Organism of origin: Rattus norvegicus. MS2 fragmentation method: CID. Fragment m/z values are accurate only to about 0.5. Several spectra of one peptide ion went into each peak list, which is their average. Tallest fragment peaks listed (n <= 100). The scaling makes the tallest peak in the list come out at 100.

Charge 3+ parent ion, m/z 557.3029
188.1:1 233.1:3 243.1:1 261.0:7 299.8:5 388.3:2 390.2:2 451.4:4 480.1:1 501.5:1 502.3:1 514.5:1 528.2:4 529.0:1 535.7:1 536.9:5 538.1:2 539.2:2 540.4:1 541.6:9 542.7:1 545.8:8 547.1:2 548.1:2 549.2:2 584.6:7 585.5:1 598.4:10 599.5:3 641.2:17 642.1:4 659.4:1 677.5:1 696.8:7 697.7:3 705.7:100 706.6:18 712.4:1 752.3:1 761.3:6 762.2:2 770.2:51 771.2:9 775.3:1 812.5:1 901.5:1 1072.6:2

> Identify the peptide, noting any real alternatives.
- MEEIRLEGNPIALGK, 99%

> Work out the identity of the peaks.
a2 233.1
b2 261.0
y6++ 299.8
y4 388.3
b3 390.2
b7++ 451.4
b9++ 536.9
y11++ 584.6
y6 598.4
y6 iso1 599.5
y12++ or b5-H2O 641.2
y13++ 705.7
y14++ 770.2